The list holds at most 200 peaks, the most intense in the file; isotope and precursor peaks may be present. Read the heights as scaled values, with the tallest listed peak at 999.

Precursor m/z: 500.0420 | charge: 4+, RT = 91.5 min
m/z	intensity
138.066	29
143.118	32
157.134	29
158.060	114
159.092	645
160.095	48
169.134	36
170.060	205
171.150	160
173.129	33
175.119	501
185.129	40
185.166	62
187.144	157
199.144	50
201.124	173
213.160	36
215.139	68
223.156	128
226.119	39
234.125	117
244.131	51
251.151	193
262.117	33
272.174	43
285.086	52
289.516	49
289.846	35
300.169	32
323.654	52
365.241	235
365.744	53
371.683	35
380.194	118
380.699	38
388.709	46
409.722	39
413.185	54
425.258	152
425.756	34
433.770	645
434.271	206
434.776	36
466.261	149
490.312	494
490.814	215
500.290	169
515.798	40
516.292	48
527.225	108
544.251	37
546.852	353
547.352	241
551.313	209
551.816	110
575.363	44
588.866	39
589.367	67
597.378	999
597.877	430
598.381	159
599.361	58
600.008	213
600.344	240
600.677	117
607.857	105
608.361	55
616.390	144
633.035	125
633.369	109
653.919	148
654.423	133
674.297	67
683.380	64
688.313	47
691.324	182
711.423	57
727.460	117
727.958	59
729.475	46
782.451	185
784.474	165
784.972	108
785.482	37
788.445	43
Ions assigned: 175.12 y1, 616.39 y5, 729.48 y6, 365.24 y6 2+, 433.77 y7 2+, 289.52 y7 3+, 490.31 y8 2+, 546.85 y9 2+, 597.38 y10 2+, 653.92 y11 2+, 727.46 y12 2+, 784.47 y13 2+, 544.25 b4, 691.32 b5, 599.36 y5-NH3, 425.26 y7-NH3 2+, 588.87 y10-NH3 2+, 413.19 b3-NH3, 527.23 b4-NH3, 674.30 b5-NH3, 157.13 internal-LA-CO, 185.13 internal-LA, 187.14 internal-LT-CO, 215.14 internal-LT, 223.16 internal-IH-CO, 234.13 internal-NF-CO, 244.13 internal-DK, 251.15 internal-IH, 262.12 internal-NF, 159.09 imm W, 160.10 imm W isotope, 365.74 y6 2+ isotope, 425.76 y7-NH3 2+ isotope, 434.27 y7 2+ isotope, 434.78 y7 2+ 2nd isotope, 490.81 y8 2+ isotope, 547.35 y9 2+ isotope, 597.88 y10 2+ isotope, 598.38 y10 2+ 2nd isotope, 654.42 y11 2+ isotope, 727.96 y12 2+ isotope, 784.97 y13 2+ isotope
Peptide call: WDKNFLTLIHLTLARR
Confidence: confident
Formula: C93H149N27O22
Backbone bonds with an ion: 10 of 15

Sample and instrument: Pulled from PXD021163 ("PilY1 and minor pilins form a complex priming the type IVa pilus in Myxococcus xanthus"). This sample is of Myxococcus xanthus DK 1622 origin. Sample conditions: strain: DK1622 derivative. The digestion used trypsin. The measurements were made on Q Exactive.